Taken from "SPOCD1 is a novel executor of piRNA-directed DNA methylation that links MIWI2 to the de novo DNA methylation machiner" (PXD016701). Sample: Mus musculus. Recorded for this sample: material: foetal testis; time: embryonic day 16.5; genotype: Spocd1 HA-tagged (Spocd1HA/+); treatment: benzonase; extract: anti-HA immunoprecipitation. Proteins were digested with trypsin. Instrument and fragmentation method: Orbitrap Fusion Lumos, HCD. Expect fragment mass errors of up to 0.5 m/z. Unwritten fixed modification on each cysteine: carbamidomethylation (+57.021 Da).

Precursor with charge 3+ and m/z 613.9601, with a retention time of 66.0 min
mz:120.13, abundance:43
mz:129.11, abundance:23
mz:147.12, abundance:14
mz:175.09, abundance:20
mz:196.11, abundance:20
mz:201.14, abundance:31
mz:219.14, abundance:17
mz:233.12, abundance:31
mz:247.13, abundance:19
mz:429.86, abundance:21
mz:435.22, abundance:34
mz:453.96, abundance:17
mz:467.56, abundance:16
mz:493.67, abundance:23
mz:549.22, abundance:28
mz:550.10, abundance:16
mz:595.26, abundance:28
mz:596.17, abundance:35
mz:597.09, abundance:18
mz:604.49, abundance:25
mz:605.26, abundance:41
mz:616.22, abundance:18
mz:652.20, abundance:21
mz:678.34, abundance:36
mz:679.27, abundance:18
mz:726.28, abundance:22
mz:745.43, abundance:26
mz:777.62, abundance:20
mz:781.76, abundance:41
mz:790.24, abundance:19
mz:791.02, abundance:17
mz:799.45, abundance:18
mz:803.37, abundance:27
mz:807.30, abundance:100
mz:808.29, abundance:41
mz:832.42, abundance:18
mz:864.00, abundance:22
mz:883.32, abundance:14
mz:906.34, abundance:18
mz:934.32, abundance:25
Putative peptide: IFQKDGNMVEENPYR (prob. 0.99)
PTMs: none | Error: -2.0 ppm | Precursor neutral mass: 1838.858 Da | Order not shown by the fragments: F2-Q3, K4-D5, G6-N7, P13-Y14
Labelled peaks:
y6+	807.30
imm(F)	120.13
y6+ isotope	808.29
y10++	605.26
y5+	678.34
y3+	435.22
a2+	233.12
y4+	549.22
b7+	803.37
b8+	934.32
y14++	864.00
y12++	726.28
y1+	175.09
y13++ or y6-NH3+	790.24
y5+ isotope	679.27
y7+	906.34
y7++	453.96
b8++	467.56